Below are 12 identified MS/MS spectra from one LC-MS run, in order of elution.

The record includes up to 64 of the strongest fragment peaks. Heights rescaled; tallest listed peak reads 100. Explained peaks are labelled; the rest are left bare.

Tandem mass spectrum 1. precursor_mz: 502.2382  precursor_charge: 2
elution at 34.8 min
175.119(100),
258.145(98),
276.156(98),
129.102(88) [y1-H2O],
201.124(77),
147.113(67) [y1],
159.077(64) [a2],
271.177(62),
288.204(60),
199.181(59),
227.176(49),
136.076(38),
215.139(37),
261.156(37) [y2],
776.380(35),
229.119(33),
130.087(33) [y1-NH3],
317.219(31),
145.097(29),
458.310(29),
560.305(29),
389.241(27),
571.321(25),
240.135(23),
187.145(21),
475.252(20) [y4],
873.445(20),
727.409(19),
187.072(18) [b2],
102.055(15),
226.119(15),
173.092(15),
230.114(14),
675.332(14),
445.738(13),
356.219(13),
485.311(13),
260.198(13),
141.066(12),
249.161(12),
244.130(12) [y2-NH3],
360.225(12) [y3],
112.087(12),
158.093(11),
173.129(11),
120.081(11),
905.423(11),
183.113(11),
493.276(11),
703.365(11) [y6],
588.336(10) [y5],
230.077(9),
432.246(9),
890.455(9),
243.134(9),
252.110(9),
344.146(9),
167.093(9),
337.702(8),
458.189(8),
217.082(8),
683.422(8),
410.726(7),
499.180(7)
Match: DANDIDVNK
Probability: 99%
Other possibilities: none
Calculated monoisotopic mass: 1002.4618 Da
Share of listed intensity explained: 22%
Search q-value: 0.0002
Source protein: Hep/Hag repeat protein (HMPREF0397_0351, D5RAW6)
Organism: Fusobacterium nucleatum

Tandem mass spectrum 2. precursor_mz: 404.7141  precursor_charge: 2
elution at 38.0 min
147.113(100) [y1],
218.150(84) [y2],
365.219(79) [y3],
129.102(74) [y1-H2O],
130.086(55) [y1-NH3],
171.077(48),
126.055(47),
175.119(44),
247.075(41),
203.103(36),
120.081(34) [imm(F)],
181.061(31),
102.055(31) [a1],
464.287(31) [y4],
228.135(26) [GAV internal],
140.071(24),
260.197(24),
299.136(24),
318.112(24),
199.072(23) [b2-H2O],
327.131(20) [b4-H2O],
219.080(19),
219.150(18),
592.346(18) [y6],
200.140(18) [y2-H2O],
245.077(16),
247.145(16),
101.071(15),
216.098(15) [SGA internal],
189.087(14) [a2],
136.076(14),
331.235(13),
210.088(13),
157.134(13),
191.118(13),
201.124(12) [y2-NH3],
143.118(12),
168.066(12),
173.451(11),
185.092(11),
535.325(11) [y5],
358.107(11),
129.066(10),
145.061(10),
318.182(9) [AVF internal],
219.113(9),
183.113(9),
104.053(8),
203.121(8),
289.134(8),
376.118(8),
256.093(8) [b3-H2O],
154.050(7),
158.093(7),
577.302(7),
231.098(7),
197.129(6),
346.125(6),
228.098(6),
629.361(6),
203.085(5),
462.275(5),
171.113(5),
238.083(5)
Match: ESGAVFAK
Probability: 99%
Other possibilities: none
Calculated monoisotopic mass: 807.4127 Da
Share of listed intensity explained: 49%
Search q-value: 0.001
Source protein: Organic solvent tolerance-like N-terminal domain-containing protein (HMPREF0397_0632, D5RBP7)
Organism: Fusobacterium nucleatum
Apparently also in the isolation window: TEDMALK/2 at m/z 404.20, with 231.098 -> b2 | 260.197 -> y2 | 331.235 -> y3 | 346.125 -> b3 | 462.275 -> y4 | 577.302 -> y5

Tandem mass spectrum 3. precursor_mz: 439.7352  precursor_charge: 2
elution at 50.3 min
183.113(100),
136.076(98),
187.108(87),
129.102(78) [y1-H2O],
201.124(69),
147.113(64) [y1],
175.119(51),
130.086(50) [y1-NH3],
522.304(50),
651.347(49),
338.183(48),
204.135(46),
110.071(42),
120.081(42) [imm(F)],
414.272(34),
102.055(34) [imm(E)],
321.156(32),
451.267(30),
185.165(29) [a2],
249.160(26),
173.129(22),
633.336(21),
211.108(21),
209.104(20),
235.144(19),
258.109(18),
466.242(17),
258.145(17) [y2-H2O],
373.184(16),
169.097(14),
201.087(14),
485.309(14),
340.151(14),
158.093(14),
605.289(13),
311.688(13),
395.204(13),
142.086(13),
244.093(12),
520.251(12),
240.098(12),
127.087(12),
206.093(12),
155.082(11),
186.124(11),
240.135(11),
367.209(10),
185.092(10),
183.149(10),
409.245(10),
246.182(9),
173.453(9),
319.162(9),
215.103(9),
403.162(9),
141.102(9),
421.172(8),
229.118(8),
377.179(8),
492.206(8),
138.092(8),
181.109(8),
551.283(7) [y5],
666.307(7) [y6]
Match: LVDAGFEK
Probability: 90%
Other possibilities: none
Calculated monoisotopic mass: 877.4545 Da
Share of listed intensity explained: 21%
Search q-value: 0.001
Source protein: Transcription-repair-coupling factor (mfd, D5RE56)
Organism: Fusobacterium nucleatum

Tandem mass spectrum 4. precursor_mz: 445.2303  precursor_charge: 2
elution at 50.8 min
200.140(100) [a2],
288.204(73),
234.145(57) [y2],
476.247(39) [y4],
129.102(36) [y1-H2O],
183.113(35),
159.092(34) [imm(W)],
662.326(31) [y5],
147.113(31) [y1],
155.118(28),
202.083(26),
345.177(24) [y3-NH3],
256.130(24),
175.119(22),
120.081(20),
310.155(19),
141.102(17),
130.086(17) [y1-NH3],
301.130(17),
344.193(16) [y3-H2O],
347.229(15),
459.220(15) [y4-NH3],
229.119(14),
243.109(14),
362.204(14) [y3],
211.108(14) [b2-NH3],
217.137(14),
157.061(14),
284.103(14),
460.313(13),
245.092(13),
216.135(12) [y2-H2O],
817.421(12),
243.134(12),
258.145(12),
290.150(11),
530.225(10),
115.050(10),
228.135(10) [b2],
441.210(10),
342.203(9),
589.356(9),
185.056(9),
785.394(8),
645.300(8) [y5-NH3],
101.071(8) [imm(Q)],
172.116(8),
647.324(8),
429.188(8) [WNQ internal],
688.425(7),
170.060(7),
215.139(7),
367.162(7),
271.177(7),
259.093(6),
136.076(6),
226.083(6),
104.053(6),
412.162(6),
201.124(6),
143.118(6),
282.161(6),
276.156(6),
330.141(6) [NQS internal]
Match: NLWNQSK
Probability: 99%
Other possibilities: none
Calculated monoisotopic mass: 888.4454 Da
Share of listed intensity explained: 44%
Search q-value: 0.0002
Source protein: Phenylalanine--tRNA ligase beta subunit (pheT, Q8RHB5)
Organism: Fusobacterium nucleatum

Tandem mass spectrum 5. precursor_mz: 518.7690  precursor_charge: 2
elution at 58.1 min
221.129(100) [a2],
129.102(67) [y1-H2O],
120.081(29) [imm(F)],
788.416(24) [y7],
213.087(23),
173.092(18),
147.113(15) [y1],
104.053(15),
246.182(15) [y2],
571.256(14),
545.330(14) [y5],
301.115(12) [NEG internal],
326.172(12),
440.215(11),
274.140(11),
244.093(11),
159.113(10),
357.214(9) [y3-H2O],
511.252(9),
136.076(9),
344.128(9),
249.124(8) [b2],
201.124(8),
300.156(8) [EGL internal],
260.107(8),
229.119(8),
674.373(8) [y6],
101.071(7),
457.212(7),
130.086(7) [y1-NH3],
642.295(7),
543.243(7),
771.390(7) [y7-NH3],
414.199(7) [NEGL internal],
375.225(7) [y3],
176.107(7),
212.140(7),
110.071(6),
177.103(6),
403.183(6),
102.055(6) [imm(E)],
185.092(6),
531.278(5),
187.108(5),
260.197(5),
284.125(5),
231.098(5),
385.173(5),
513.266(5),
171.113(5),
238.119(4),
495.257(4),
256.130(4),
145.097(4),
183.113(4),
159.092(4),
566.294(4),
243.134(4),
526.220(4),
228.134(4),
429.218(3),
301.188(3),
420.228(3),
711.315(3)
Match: TFNEGLEVK
Probability: 99%
Other possibilities: none
Calculated monoisotopic mass: 1035.5237 Da
Share of listed intensity explained: 51%
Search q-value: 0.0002
Source protein: Pyridine nucleotide-disulfide oxidoreductase (ndh, D5RCL2)
Organism: Fusobacterium nucleatum

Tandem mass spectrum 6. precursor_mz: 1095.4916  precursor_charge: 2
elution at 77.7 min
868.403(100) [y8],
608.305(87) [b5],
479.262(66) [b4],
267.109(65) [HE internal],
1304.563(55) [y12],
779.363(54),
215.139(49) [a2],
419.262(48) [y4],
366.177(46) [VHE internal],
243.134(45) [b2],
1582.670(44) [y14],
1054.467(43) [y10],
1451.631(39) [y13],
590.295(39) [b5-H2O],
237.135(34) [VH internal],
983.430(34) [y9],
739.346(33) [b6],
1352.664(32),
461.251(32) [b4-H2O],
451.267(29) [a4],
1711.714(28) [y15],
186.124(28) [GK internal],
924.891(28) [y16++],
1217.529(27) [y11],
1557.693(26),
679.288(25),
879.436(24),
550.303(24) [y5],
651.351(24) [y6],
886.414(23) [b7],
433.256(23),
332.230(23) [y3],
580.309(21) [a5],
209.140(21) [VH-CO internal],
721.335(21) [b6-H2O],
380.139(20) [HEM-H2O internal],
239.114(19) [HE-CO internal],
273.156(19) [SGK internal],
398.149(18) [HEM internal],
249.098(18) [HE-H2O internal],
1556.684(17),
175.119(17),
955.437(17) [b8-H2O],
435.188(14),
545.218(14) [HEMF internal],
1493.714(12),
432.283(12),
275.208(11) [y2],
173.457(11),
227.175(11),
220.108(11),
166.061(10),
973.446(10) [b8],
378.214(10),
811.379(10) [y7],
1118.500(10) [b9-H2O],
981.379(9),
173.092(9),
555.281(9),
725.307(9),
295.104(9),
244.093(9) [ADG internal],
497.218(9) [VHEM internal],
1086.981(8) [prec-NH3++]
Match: EIVHEMFSYADGC(cam)TMSGKK
Probability: 99%
Other possibilities: none
Calculated monoisotopic mass: 2188.9591 Da
Share of listed intensity explained: 79%
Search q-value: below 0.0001
Source protein: Tyrosine phenol-lyase (tpl, Q8RHM6)
Organism: Fusobacterium nucleatum

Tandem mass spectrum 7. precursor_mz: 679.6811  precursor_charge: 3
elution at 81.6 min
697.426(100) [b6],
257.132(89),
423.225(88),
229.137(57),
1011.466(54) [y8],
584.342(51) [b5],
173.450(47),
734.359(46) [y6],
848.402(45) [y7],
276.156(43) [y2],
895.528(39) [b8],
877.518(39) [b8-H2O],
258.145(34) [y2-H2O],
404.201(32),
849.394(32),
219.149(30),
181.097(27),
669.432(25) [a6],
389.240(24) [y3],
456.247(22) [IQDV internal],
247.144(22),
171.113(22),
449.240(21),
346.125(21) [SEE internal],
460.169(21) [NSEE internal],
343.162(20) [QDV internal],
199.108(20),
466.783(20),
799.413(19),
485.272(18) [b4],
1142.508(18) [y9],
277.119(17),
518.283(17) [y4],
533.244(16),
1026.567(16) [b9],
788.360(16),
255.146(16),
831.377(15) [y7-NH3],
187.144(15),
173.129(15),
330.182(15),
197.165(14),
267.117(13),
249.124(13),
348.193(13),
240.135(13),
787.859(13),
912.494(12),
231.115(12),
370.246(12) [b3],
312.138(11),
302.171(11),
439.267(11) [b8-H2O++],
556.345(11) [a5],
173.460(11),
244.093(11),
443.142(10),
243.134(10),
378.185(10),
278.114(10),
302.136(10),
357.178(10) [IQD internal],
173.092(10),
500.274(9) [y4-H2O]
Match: KIQDVLPTMYNSEEIEK
Probability: 99%
Other possibilities: none
Calculated monoisotopic mass: 2036.0136 Da
Share of listed intensity explained: 46%
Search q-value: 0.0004
Source protein: Uncharacterized protein (HMPREF0397_1010, D5RCS5)
Organism: Fusobacterium nucleatum

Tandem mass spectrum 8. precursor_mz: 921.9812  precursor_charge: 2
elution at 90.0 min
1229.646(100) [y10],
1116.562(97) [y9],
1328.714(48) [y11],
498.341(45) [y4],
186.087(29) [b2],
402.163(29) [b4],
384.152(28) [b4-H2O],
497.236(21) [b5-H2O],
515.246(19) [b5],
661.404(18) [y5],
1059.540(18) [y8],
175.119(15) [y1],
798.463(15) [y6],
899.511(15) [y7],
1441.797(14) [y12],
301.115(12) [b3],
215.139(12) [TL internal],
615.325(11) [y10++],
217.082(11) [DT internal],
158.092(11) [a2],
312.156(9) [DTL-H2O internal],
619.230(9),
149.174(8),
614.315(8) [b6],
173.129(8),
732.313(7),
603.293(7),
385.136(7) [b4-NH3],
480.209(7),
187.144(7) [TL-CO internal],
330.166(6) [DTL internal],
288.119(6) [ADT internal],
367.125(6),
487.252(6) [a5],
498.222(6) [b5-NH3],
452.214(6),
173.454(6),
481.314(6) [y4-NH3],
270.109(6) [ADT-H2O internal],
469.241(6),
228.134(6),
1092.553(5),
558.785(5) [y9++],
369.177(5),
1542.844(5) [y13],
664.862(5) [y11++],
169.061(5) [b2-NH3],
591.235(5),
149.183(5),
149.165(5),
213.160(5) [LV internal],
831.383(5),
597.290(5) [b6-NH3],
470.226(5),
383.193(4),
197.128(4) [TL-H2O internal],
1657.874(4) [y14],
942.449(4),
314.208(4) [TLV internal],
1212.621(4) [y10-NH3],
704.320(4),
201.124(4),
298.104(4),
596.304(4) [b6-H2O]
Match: NADTLVLGC(cam)THYPLIR
Probability: 99%
Other possibilities: none
Calculated monoisotopic mass: 1841.9458 Da
Share of listed intensity explained: 84%
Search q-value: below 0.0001
Source protein: Glutamate racemase (murI, Q8REE6)
Organism: Fusobacterium nucleatum

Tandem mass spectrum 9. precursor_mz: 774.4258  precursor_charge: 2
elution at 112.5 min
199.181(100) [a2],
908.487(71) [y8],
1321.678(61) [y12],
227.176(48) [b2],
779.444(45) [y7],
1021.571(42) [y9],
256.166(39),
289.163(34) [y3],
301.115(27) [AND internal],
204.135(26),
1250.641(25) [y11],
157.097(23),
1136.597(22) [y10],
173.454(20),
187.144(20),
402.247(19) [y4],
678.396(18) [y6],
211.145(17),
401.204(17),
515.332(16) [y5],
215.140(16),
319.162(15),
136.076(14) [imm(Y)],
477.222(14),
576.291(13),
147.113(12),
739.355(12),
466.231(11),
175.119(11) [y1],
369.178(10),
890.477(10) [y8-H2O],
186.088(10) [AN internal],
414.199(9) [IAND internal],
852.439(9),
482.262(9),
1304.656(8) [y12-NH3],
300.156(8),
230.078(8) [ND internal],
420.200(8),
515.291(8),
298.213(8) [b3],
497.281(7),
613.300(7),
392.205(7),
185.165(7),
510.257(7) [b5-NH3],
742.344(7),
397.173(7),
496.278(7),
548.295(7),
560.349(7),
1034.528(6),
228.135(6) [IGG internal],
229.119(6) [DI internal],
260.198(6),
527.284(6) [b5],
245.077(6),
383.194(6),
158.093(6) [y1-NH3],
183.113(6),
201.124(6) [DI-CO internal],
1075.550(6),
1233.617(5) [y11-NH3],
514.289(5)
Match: LIANDIETYLIGGR
Probability: 99%
Other possibilities: none
Calculated monoisotopic mass: 1546.8355 Da
Share of listed intensity explained: 61%
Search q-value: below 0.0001
Source protein: Transcriptional regulator, DeoR family (lacR, D5RB96)
Organism: Fusobacterium nucleatum
Apparently also in the isolation window: GVVLPAGGHGVYINMDEFFDGK/3 at m/z 774.71, with 147.113 -> y1 | 157.097 -> b2 | 204.135 -> y2 | 256.166 -> b3 | 319.162 -> y3 | 466.231 -> y4 | 613.300 -> y5 | 742.344 -> y6

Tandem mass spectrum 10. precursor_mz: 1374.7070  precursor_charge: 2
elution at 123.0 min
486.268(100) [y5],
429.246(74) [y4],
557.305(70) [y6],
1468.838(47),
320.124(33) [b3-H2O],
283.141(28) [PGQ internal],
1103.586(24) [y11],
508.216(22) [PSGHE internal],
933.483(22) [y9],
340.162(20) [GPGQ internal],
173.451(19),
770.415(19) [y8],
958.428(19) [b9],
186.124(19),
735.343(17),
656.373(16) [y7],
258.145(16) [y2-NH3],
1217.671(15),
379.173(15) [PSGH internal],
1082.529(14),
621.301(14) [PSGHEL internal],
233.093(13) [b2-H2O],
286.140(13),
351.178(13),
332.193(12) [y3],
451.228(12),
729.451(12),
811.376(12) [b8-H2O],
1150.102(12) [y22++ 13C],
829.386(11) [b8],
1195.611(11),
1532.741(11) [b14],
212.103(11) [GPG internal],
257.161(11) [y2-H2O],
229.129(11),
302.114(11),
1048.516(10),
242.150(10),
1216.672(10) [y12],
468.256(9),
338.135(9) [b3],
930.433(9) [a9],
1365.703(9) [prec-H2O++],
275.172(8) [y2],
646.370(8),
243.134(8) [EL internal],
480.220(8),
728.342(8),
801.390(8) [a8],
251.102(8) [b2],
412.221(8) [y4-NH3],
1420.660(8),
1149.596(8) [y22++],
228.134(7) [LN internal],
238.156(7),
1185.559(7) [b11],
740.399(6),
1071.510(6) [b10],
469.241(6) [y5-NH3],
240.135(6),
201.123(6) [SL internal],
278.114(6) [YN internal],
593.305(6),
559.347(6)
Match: YSSLPSGHELNSFILGLYNVAGPGQK
Probability: 99%
Other possibilities: none
Calculated monoisotopic mass: 2747.3919 Da
Share of listed intensity explained: 70%
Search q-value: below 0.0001
Source protein: Putative alkyl hydroperoxide reductase F subunit (trxB, D5RDF1)
Organism: Fusobacterium nucleatum

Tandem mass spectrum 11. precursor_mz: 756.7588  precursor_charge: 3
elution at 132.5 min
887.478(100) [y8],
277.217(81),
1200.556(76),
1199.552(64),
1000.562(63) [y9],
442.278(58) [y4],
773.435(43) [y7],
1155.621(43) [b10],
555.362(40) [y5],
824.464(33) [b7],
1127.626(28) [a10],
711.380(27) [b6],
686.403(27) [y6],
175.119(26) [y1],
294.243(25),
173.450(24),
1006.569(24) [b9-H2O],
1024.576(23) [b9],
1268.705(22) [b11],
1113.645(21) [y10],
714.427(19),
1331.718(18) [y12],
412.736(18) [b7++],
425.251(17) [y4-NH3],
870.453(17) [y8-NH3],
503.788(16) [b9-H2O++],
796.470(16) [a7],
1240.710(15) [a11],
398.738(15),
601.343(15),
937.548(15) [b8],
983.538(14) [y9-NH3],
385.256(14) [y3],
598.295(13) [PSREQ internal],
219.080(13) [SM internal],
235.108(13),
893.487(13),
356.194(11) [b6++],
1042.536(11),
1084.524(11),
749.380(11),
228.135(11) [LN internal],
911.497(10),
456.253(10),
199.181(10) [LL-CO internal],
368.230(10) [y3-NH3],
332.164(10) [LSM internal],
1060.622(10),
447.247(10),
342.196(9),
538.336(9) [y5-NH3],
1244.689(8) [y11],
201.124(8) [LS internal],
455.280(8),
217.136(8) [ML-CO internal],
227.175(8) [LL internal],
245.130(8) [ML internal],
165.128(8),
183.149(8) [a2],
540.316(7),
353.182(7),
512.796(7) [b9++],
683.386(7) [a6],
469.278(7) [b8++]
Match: LPSREQLLSMLLNSMLGPIR
Probability: 99%
Other possibilities: none
Calculated monoisotopic mass: 2267.2494 Da
Share of listed intensity explained: 66%
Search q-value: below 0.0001
Source protein: Large ribosomal subunit protein uL10 (rplJ, Q8RHI4)
Organism: Fusobacterium nucleatum

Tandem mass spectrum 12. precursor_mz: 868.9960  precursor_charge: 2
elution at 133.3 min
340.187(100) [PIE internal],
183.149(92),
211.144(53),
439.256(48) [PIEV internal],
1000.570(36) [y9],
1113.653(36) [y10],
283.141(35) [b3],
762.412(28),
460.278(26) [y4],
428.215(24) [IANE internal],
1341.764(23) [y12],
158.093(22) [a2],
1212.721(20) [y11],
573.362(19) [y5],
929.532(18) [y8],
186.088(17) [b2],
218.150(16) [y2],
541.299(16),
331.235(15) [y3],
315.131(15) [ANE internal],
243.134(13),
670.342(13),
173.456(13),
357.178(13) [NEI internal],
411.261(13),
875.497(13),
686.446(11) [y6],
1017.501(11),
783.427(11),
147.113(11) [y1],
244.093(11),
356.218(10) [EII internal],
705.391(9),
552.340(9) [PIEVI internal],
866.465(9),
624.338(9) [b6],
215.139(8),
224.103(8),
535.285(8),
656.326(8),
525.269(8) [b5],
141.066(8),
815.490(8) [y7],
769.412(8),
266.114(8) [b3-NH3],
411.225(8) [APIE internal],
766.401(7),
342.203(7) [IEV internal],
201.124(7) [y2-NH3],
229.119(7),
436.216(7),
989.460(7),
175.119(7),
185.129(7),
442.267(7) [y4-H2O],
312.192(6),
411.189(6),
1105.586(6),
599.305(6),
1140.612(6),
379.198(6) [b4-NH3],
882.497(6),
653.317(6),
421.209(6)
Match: NAPIEVIANEIIELAK
Probability: 99%
Other possibilities: none
Calculated monoisotopic mass: 1735.9720 Da
Share of listed intensity explained: 57%
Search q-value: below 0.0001
Source protein: Transcription antitermination protein NusB (nusB, Q8RII1)
Organism: Fusobacterium nucleatum

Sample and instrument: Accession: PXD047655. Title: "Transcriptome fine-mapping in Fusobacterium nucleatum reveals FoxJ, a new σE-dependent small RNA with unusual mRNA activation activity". Taxon: Fusobacterium nucleatum subsp. nucleatum ATCC 23726. Gel band excision with in-gel trypsin digestion, or reduction/alkylation, acetone precipitation, Lys-C/trypsin digestion of total protein; nanoLC-MS/MS on Orbitrap Fusion ETD with EASY-nLC 1000; MaxQuant label-free quantification. The sample: strain: ATCC 23726; material: cells; genome: NZ_CP028109.1. Protease for the digest: trypsin. Tandem mass spectra were obtained on Orbitrap Fusion by means of HCD fragmentation.